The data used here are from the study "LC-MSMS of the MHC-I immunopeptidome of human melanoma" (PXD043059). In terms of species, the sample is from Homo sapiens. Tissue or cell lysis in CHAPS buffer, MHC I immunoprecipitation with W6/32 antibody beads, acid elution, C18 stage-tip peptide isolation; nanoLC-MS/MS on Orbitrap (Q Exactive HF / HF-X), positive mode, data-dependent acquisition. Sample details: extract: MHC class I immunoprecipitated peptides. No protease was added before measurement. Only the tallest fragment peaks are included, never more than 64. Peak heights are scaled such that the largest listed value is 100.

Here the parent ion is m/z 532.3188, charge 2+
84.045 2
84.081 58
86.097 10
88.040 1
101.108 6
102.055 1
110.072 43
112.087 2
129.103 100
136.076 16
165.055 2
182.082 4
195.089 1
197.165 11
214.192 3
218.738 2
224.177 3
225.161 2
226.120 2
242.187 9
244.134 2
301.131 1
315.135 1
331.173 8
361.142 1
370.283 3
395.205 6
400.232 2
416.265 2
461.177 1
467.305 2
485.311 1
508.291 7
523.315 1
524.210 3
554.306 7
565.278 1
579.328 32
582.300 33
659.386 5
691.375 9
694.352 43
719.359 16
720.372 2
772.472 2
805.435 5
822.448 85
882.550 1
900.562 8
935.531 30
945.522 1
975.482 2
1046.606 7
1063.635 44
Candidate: KIKDAIGRY
Match confidence: 99%
PTMs: none | Formula: C48H82N14O13 | Theoretical neutral mass: 1062.6186 Da | Precursor mass error: +4.2 ppm | Bonds covered: 7 of 8 | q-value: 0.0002 | Protein: Threonine--tRNA ligase 2, cytoplasmic (TARS3, A2RTX5) | Organism: Homo sapiens | Order taken from the database: G7-R8
Peak identities:
Imm-K-NH3	84.081
Imm-L/I	86.097
Imm-D	88.040
a1+	101.108
Imm-R-NH3	112.087
Imm-Y	136.076
y1+	182.082
a2+	214.192
b2-H2O+	224.177
b2-NH3+	225.161
b2+	242.187
b3+	370.283
y3+	395.205
b4-H2O+	467.305
b4+	485.311
y4+	508.291
precursor-H2O++	523.315
y5+	579.328
y6+	694.352
y7+	822.448
b8+	882.550
y8+	935.531
precursor+	1063.635